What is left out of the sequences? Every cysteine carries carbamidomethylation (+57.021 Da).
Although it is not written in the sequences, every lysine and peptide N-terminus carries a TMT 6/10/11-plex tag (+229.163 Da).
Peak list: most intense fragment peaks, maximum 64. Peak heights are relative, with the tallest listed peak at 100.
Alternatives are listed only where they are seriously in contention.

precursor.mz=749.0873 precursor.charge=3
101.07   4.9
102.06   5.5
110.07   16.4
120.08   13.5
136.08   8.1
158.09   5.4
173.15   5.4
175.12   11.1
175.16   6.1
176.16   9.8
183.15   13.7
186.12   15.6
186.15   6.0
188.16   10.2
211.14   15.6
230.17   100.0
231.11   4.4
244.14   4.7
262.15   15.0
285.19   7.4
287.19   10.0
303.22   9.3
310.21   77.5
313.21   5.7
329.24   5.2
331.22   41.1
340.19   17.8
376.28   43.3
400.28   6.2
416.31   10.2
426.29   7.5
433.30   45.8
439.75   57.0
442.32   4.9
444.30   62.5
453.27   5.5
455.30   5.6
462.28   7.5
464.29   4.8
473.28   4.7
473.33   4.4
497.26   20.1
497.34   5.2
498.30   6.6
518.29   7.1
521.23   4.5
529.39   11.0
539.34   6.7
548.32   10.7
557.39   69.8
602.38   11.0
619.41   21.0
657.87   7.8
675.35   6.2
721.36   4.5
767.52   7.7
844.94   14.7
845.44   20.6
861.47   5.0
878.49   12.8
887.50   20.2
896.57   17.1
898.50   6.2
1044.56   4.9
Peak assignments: y1 at 376.28, y3 at 619.41, y3++ at 310.21, y6 at 878.49, y6++ at 439.75, y7++ at 497.26, y10++ at 675.35, y13++ at 844.94, b1 at 331.22, b2 at 444.30, b3 at 557.39, b5 at 767.52, b6 at 896.57, y3-NH3 at 602.38, y6-NH3 at 861.47, b2-H2O at 426.29, a1 at 303.22, a2 at 416.31, a3 at 529.39, internal-LP-CO at 183.15, internal-LP at 211.14, internal-SR at 244.14, internal-PLE at 340.19, internal-LPLE at 453.27, imm(Q) at 101.07, imm(E) at 102.06, cleaved tag at 230.17, y13++ isotope at 845.44
Proposed sequence: TLLPLELQDDGSDSRK - 0.99
Modified residues: only the fixed ones
Elemental formula: C91[13C]8H167N23[15N]2O33
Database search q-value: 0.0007
Order taken from the database: P4-L5, L7-D9, G11-D13, S14-R15

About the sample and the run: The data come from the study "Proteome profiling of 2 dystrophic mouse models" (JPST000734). Organism of origin: Mus musculus. Enzyme used for proteolysis: trypsin. Instrument: Q Exactive; fragmentation: HCD.